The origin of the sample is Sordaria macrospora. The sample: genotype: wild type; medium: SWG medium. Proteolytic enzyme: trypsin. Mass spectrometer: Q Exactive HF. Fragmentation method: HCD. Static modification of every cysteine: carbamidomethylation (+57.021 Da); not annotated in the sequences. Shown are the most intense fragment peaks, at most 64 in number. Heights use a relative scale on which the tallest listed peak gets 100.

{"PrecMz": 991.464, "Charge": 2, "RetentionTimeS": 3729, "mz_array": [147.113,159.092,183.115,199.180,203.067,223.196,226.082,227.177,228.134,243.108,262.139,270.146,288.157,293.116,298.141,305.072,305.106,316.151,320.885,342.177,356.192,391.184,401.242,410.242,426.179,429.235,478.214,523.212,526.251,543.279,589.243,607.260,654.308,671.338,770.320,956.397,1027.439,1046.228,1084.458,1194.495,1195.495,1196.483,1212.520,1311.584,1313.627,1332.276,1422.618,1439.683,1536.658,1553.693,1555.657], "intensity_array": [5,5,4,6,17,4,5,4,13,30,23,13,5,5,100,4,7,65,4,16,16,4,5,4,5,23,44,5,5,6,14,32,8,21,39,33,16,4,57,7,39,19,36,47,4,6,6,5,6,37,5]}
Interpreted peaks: 298.141 b3-H2O; 316.151 b3; 1084.458 y9; 1311.584 y11; 478.214 y4; 770.320 y6; 1195.495 y10-NH3; 1553.693 y13; 1212.520 y10; 956.397 y7; 607.260 y5; 243.108 int. NQ; 429.235 b4; 262.139 y2; 671.338 b6; 203.067 b2; 356.192 int. INQ; 1027.439 y8; 342.177 int. NQV; 589.243 y5-H2O; 228.134 int. IN; 654.308 b6-NH3; 1194.495 y10-H2O; 1422.618 y12-NH3; 199.180 int. LI-CO; 543.279 b5; 1536.658 y13-NH3; 159.092 imm W; 401.242 a4; 288.157 a3; 293.116 int. YE; 526.251 b5-NH3; 147.113 y1; 391.184 y3; 227.177 int. LI
Peptide candidates:
1. DSLINQVQGAWYESEDK (confidence 99%)
Modified residues: none | Calculated monoisotopic mass: 1980.9065 Da | Matched intensity: 89% | Bonds covered: 15 of 16 | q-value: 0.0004 | Organism: Sordaria macrospora | Residues whose order the peaks leave open: D1-S2